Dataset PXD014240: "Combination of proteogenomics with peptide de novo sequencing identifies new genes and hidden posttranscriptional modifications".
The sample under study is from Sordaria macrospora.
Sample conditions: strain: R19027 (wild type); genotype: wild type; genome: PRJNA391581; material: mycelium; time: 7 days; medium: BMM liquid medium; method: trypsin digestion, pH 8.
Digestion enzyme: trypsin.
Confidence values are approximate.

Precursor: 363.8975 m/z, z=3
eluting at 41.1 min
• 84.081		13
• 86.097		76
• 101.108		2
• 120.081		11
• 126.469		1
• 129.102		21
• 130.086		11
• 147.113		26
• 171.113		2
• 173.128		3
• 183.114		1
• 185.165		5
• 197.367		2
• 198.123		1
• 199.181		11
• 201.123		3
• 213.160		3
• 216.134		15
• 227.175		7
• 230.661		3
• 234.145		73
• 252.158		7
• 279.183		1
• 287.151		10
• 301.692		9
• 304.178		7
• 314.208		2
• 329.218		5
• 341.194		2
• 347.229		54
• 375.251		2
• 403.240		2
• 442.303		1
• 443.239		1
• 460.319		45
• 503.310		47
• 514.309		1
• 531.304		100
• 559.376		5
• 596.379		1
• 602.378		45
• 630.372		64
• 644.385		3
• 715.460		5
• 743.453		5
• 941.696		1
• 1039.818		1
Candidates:
1) FRVGAVLLSK	almost certain, 99%
Monoisotopic mass: 1088.6706 Da
Precursor error: +0.1 ppm
Protein's organism: Sordaria macrospora
Order not fixed by the main ion series: F1-R2, V3-A5
What each peak is: b5 531.30; imm. L/I 86.10; y2 234.15; b6 630.37; y3 347.23; a5 503.31; a6 602.38; y1 147.11; y1-H2O 129.10; y2-H2O 216.13; imm. K-NH3 84.08; internal LL-CO 199.18; imm. F 120.08; y1-NH3 130.09; b2-NH3 287.15; b2 304.18; internal LL 227.18; b7 743.45; a7 715.46; y3-H2O 329.22; y5 559.38; internal VL-CO 185.17; internal VL 213.16; internal LS 201.12; internal LS-CO 173.13; y4²⁺ 230.66; imm. K 101.11; internal AV 171.11; internal LLS 314.21; a3 375.25; y4-H2O 442.30; b4-NH3 443.24; internal LS-H2O 183.11